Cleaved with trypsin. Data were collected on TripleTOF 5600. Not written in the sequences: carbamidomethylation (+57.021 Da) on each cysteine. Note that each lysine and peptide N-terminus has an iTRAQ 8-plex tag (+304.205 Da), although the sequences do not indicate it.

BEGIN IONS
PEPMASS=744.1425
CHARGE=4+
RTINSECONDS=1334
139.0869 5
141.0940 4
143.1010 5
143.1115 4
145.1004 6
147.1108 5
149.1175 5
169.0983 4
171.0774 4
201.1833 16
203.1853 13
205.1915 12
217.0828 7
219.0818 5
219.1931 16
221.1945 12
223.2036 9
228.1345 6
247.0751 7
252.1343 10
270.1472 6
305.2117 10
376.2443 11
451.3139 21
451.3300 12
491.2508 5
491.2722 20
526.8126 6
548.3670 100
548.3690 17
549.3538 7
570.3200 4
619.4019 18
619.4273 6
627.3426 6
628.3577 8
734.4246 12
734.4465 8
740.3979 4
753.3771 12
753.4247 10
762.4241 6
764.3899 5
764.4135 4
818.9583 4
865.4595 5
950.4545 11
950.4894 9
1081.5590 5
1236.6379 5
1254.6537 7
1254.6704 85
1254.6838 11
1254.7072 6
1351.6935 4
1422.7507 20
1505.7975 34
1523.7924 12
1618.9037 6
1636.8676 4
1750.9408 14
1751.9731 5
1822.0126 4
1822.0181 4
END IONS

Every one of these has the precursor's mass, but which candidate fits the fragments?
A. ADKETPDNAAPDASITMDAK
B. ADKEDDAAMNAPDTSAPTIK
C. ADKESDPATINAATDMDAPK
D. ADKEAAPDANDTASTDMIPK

C, i.e. ADKESDPATINAATDMDAPK.

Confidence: near certain, 99%
Assignments: 451.3139: y1, 548.3690: y2, 619.4019: y3, 734.4246: y4, 865.4595: y5, 1081.5590: y7, 376.2443: b1, 491.2722: b2, 526.8126: b4++, 570.3200: b5++, 1254.6838: b6, 1351.6935: b7, 1422.7507: b8, 1523.7924: b9, 762.4241: b9++, 1636.8676: b10, 818.9583: b10++, 1750.9408: b11, 1822.0126: b12, 1236.6379: b6-H2O, 1505.7975: b9-H2O, 1618.9037: b10-H2O, 305.2117: cleaved tag